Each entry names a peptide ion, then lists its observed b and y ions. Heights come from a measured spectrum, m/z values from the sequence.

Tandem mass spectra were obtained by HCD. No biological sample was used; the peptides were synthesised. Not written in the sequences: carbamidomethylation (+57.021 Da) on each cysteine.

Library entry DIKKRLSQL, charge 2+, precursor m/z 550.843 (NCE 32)
-----
MZ=132.1019; RelativeIntensity=44; ion=y1
MZ=229.1183; RelativeIntensity=70; ion=b2
MZ=260.1605; RelativeIntensity=40; ion=y2
MZ=347.1925; RelativeIntensity=30; ion=y3
MZ=421.2664; RelativeIntensity=54; ion=b7^2+
MZ=436.7874; RelativeIntensity=999; ion=y7^2+
MZ=485.2956; RelativeIntensity=365; ion=b8^2+
MZ=493.3295; RelativeIntensity=831; ion=y8^2+
MZ=616.3777; RelativeIntensity=260; ion=y5
MZ=641.4093; RelativeIntensity=73; ion=b5
MZ=744.4727; RelativeIntensity=947; ion=y6
MZ=754.4934; RelativeIntensity=75; ion=b6
MZ=841.5254; RelativeIntensity=70; ion=b7
MZ=872.5676; RelativeIntensity=730; ion=y7
MZ=969.5840; RelativeIntensity=40; ion=b8
-----

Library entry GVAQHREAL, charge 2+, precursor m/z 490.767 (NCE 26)
-----
MZ=132.1019; RelativeIntensity=34; ion=y1
MZ=157.0972; RelativeIntensity=255; ion=b2
MZ=203.1390; RelativeIntensity=21; ion=y2
MZ=228.1343; RelativeIntensity=124; ion=b3
MZ=313.1745; RelativeIntensity=45; ion=y5^2+
MZ=325.1801; RelativeIntensity=20; ion=b6^2+
MZ=332.1816; RelativeIntensity=9; ion=y3
MZ=356.1928; RelativeIntensity=45; ion=b4
MZ=377.2037; RelativeIntensity=106; ion=y6^2+
MZ=389.7014; RelativeIntensity=226; ion=b7^2+
MZ=412.7223; RelativeIntensity=999; ion=y7^2+
MZ=425.2199; RelativeIntensity=567; ion=b8^2+
MZ=462.2565; RelativeIntensity=95; ion=y8^2+
MZ=488.2827; RelativeIntensity=240; ion=y4
MZ=493.2518; RelativeIntensity=101; ion=b5
MZ=625.3416; RelativeIntensity=558; ion=y5
MZ=649.3528; RelativeIntensity=45; ion=b6
MZ=753.4002; RelativeIntensity=260; ion=y6
MZ=778.3954; RelativeIntensity=20; ion=b7
MZ=824.4373; RelativeIntensity=488; ion=y7
MZ=849.4326; RelativeIntensity=21; ion=b8
-----

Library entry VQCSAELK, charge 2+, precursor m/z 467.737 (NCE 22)
-----
MZ=147.1128; RelativeIntensity=37; ion=y1
MZ=228.1343; RelativeIntensity=621; ion=b2
MZ=260.1969; RelativeIntensity=98; ion=y2
MZ=354.1733; RelativeIntensity=16; ion=y6^2+
MZ=388.1649; RelativeIntensity=65; ion=b3
MZ=389.2395; RelativeIntensity=21; ion=y3
MZ=418.2025; RelativeIntensity=313; ion=y7^2+
MZ=460.2766; RelativeIntensity=27; ion=y4
MZ=475.1969; RelativeIntensity=6; ion=b4
MZ=546.2341; RelativeIntensity=5; ion=b5
MZ=547.3086; RelativeIntensity=123; ion=y5
MZ=675.2767; RelativeIntensity=32; ion=b6
MZ=707.3392; RelativeIntensity=999; ion=y6
MZ=788.3607; RelativeIntensity=13; ion=b7
MZ=835.3978; RelativeIntensity=83; ion=y7
-----

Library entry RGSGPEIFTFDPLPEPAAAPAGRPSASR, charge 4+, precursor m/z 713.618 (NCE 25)
-----
MZ=175.1190; RelativeIntensity=4; ion=y1
MZ=292.6430; RelativeIntensity=3; ion=b6^2+
MZ=349.1850; RelativeIntensity=27; ion=b7^2+
MZ=358.1833; RelativeIntensity=3; ion=b4
MZ=403.5547; RelativeIntensity=148; ion=y13^3+
MZ=422.7192; RelativeIntensity=36; ion=b8^2+
MZ=446.5689; RelativeIntensity=2; ion=y14^3+
MZ=449.7463; RelativeIntensity=7; ion=y9^2+
MZ=455.2361; RelativeIntensity=3; ion=b5
MZ=473.2431; RelativeIntensity=113; ion=b9^2+
MZ=478.9198; RelativeIntensity=435; ion=y15^3+
MZ=485.2649; RelativeIntensity=12; ion=y10^2+
MZ=516.6145; RelativeIntensity=13; ion=y16^3+
MZ=517.2729; RelativeIntensity=6; ion=y5
MZ=520.7834; RelativeIntensity=14; ion=y11^2+
MZ=546.7773; RelativeIntensity=7; ion=b10^2+
MZ=548.9654; RelativeIntensity=150; ion=y17^3+
MZ=556.3020; RelativeIntensity=13; ion=y12^2+
MZ=584.2787; RelativeIntensity=49; ion=b6
MZ=587.3077; RelativeIntensity=35; ion=y18^3+
MZ=604.2908; RelativeIntensity=78; ion=b11^2+
MZ=604.8284; RelativeIntensity=354; ion=y13^2+
MZ=636.3305; RelativeIntensity=8; ion=y19^3+
MZ=652.8171; RelativeIntensity=159; ion=b12^2+
MZ=669.3497; RelativeIntensity=33; ion=y14^2+
MZ=670.0131; RelativeIntensity=4; ion=y20^3+
MZ=697.3628; RelativeIntensity=160; ion=b7
MZ=709.3591; RelativeIntensity=78; ion=b13^2+
MZ=717.8760; RelativeIntensity=999; ion=y15^2+
MZ=757.8856; RelativeIntensity=5; ion=b14^2+
MZ=774.4181; RelativeIntensity=45; ion=y16^2+
MZ=822.9445; RelativeIntensity=396; ion=y17^2+
MZ=844.4312; RelativeIntensity=89; ion=b8
MZ=880.4579; RelativeIntensity=94; ion=y18^2+
MZ=945.4789; RelativeIntensity=45; ion=b9
MZ=953.9921; RelativeIntensity=38; ion=y19^2+
MZ=977.4889; RelativeIntensity=6; ion=b19^2+
MZ=1004.5160; RelativeIntensity=25; ion=y20^2+
MZ=1078.0502; RelativeIntensity=4; ion=y21^2+
MZ=1092.5472; RelativeIntensity=26; ion=b10
MZ=1207.5742; RelativeIntensity=122; ion=b11
MZ=1417.7111; RelativeIntensity=77; ion=b13
-----

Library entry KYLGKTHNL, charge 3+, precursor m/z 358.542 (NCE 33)
-----
MZ=132.1019; RelativeIntensity=370; ion=y1
MZ=246.1448; RelativeIntensity=167; ion=y2
MZ=292.1656; RelativeIntensity=191; ion=b2
MZ=306.6768; RelativeIntensity=67; ion=y5^2+
MZ=335.1876; RelativeIntensity=228; ion=y6^2+
MZ=383.2037; RelativeIntensity=454; ion=y3
MZ=391.7296; RelativeIntensity=136; ion=y7^2+
MZ=405.2496; RelativeIntensity=111; ion=b3
MZ=414.7400; RelativeIntensity=121; ion=b7^2+
MZ=462.2711; RelativeIntensity=132; ion=b4
MZ=473.2613; RelativeIntensity=96; ion=y8^2+
MZ=484.2514; RelativeIntensity=463; ion=y4
MZ=612.3464; RelativeIntensity=76; ion=y5
MZ=669.3679; RelativeIntensity=999; ion=y6
MZ=782.4519; RelativeIntensity=230; ion=y7
-----

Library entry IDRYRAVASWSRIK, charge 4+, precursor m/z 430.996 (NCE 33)
-----
MZ=147.1128; RelativeIntensity=440; ion=y1
MZ=229.1183; RelativeIntensity=66; ion=b2
MZ=252.1686; RelativeIntensity=55; ion=y4^2+
MZ=260.1969; RelativeIntensity=76; ion=y2
MZ=292.1680; RelativeIntensity=16; ion=b7^3+
MZ=315.8470; RelativeIntensity=12; ion=b8^3+
MZ=345.2083; RelativeIntensity=65; ion=y5^2+
MZ=352.6956; RelativeIntensity=140; ion=b5^2+
MZ=388.2141; RelativeIntensity=105; ion=b6^2+
MZ=388.7243; RelativeIntensity=125; ion=y6^2+
MZ=416.2980; RelativeIntensity=148; ion=y3
MZ=424.2429; RelativeIntensity=111; ion=y7^2+
MZ=437.7483; RelativeIntensity=354; ion=b7^2+
MZ=446.2543; RelativeIntensity=16; ion=y11^3+
MZ=473.2669; RelativeIntensity=564; ion=b8^2+
MZ=473.7771; RelativeIntensity=274; ion=y8^2+
MZ=487.9285; RelativeIntensity=691; ion=b12^3+
MZ=498.2880; RelativeIntensity=54; ion=y12^3+
MZ=503.3300; RelativeIntensity=999; ion=y4
MZ=516.7829; RelativeIntensity=879; ion=b9^2+
MZ=536.6304; RelativeIntensity=33; ion=y13^3+
MZ=609.8226; RelativeIntensity=79; ion=b10^2+
MZ=653.3386; RelativeIntensity=63; ion=b11^2+
MZ=689.4093; RelativeIntensity=150; ion=y5
MZ=776.4413; RelativeIntensity=61; ion=y6
MZ=847.4785; RelativeIntensity=33; ion=y7
-----

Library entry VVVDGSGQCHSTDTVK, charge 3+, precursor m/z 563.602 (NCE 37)
-----
MZ=147.1128; RelativeIntensity=610; ion=y1
MZ=199.1441; RelativeIntensity=999; ion=b2
MZ=246.1812; RelativeIntensity=206; ion=y2
MZ=298.2125; RelativeIntensity=22; ion=b3
MZ=347.2289; RelativeIntensity=309; ion=y3
MZ=394.2009; RelativeIntensity=10; ion=y7^2+
MZ=462.2558; RelativeIntensity=77; ion=y4
MZ=474.2162; RelativeIntensity=55; ion=y8^2+
MZ=538.2455; RelativeIntensity=23; ion=y9^2+
MZ=563.3035; RelativeIntensity=153; ion=y5
MZ=566.7562; RelativeIntensity=210; ion=y10^2+
MZ=610.2722; RelativeIntensity=154; ion=y11^2+
MZ=638.7830; RelativeIntensity=479; ion=y12^2+
MZ=650.3356; RelativeIntensity=342; ion=y6
MZ=696.2964; RelativeIntensity=413; ion=y13^2+
MZ=745.8306; RelativeIntensity=217; ion=y14^2+
MZ=787.3945; RelativeIntensity=257; ion=y7
MZ=795.3649; RelativeIntensity=12; ion=y15^2+
MZ=947.4251; RelativeIntensity=256; ion=y8
MZ=1075.4836; RelativeIntensity=33; ion=y9
MZ=1132.5051; RelativeIntensity=111; ion=y10
MZ=1219.5372; RelativeIntensity=36; ion=y11
MZ=1276.5586; RelativeIntensity=74; ion=y12
MZ=1391.5856; RelativeIntensity=57; ion=y13
-----

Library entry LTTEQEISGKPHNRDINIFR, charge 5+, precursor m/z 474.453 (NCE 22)
-----
MZ=175.1190; RelativeIntensity=5; ion=y1
MZ=215.1390; RelativeIntensity=83; ion=b2
MZ=316.1867; RelativeIntensity=4; ion=b3
MZ=322.1874; RelativeIntensity=10; ion=y2
MZ=389.2163; RelativeIntensity=31; ion=y6^2+
MZ=427.8985; RelativeIntensity=19; ion=y10^3+
MZ=470.5969; RelativeIntensity=6; ion=y11^3+
MZ=489.6040; RelativeIntensity=85; ion=y12^3+
MZ=518.6147; RelativeIntensity=999; ion=y13^3+
MZ=524.2883; RelativeIntensity=15; ion=y8^2+
MZ=531.2778; RelativeIntensity=23; ion=b14^3+
MZ=556.3094; RelativeIntensity=451; ion=y14^3+
MZ=573.2878; RelativeIntensity=77; ion=b5
MZ=599.3236; RelativeIntensity=140; ion=y15^3+
MZ=641.3442; RelativeIntensity=116; ion=y10^2+
MZ=642.0098; RelativeIntensity=48; ion=y16^3+
MZ=685.0240; RelativeIntensity=41; ion=y17^3+
MZ=702.3304; RelativeIntensity=85; ion=b6
MZ=777.4184; RelativeIntensity=21; ion=y13^2+
MZ=777.4254; RelativeIntensity=21; ion=y6
-----

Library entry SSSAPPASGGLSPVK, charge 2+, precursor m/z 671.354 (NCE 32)
-----
MZ=147.1128; RelativeIntensity=40; ion=y1
MZ=175.0713; RelativeIntensity=51; ion=b2
MZ=246.1812; RelativeIntensity=4; ion=y2
MZ=262.1034; RelativeIntensity=41; ion=b3
MZ=333.1405; RelativeIntensity=23; ion=b4
MZ=343.2340; RelativeIntensity=50; ion=y3
MZ=430.1932; RelativeIntensity=8; ion=b5
MZ=430.2660; RelativeIntensity=39; ion=y4
MZ=456.7611; RelativeIntensity=123; ion=y10^2+
MZ=505.2875; RelativeIntensity=999; ion=y11^2+
MZ=527.2460; RelativeIntensity=4; ion=b6
MZ=540.8060; RelativeIntensity=5; ion=y12^2+
MZ=543.3501; RelativeIntensity=4; ion=y5
MZ=600.3715; RelativeIntensity=10; ion=y6
MZ=657.3930; RelativeIntensity=36; ion=y7
MZ=685.3151; RelativeIntensity=4; ion=b8
MZ=744.4250; RelativeIntensity=70; ion=y8
MZ=815.4622; RelativeIntensity=60; ion=y9
MZ=912.5149; RelativeIntensity=294; ion=y10
MZ=1009.5677; RelativeIntensity=628; ion=y11
MZ=1080.6047; RelativeIntensity=22; ion=y12
MZ=1167.6368; RelativeIntensity=16; ion=y13
-----

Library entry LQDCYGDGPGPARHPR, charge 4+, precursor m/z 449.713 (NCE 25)
-----
MZ=137.0817; RelativeIntensity=48; ion=y3^3+
MZ=175.1190; RelativeIntensity=25; ion=y1
MZ=242.1499; RelativeIntensity=119; ion=b2
MZ=272.1717; RelativeIntensity=31; ion=y2
MZ=296.5035; RelativeIntensity=236; ion=y8^3+
MZ=315.5106; RelativeIntensity=161; ion=y9^3+
MZ=353.8529; RelativeIntensity=37; ion=y10^3+
MZ=357.1768; RelativeIntensity=77; ion=b3
MZ=367.2144; RelativeIntensity=64; ion=y6^2+
MZ=372.8601; RelativeIntensity=19; ion=y11^3+
MZ=395.7252; RelativeIntensity=254; ion=y7^2+
MZ=409.2306; RelativeIntensity=19; ion=y3
MZ=427.2145; RelativeIntensity=13; ion=y12^3+
MZ=444.2516; RelativeIntensity=655; ion=y8^2+
MZ=472.7623; RelativeIntensity=999; ion=y9^2+
MZ=517.2075; RelativeIntensity=427; ion=b4
MZ=530.2758; RelativeIntensity=551; ion=y10^2+
MZ=558.7865; RelativeIntensity=750; ion=y11^2+
MZ=561.5866; RelativeIntensity=18; ion=y15^3+
MZ=640.3182; RelativeIntensity=62; ion=y12^2+
MZ=680.2708; RelativeIntensity=57; ion=b5
MZ=737.2923; RelativeIntensity=27; ion=b6
MZ=852.3193; RelativeIntensity=15; ion=b7
-----